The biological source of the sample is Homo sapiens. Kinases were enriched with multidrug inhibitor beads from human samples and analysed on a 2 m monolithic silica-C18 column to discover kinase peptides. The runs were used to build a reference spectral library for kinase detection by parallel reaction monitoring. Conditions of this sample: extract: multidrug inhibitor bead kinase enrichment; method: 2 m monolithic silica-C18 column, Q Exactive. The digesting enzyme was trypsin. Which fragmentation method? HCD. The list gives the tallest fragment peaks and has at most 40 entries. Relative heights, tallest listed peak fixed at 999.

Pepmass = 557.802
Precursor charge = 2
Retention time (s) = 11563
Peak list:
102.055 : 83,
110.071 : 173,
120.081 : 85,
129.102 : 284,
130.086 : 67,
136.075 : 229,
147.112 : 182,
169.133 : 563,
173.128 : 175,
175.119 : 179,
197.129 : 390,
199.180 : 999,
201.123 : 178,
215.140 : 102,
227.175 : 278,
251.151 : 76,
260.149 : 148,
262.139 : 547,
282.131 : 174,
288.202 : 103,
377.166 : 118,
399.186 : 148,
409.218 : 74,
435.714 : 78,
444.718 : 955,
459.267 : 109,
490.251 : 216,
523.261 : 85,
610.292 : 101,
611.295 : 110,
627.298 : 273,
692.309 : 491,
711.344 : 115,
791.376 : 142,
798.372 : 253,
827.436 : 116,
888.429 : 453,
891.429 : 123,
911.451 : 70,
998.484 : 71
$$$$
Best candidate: LIPVSDIN[+0.9840]DK (99%)
Mods: deamidation on N8
Elemental formula: C49H83N11O18
Theoretical neutral mass: 1113.5918 Da
Intensity explained: 68%
Bond coverage: 7 of 9
Precursor neutral mass: 1113.589 Da
Order taken from the database: S5-D6
Marked peaks: y1-H2O = 129.102 | y1-NH3 = 130.086 | y1 = 147.112 | int PV-CO = 169.133 | int PV = 197.129 | a2 = 199.180 | b2 = 227.175 | y2 = 262.139 | y3 = 377.166 | int PVSD = 399.186 | y8-H2O^2+ = 435.714 | y8^2+ = 444.718 | y4 = 490.251 | int PVSDIN[+0.9840] = 627.298 | y6 = 692.309 | y7 = 791.376 | y8 = 888.429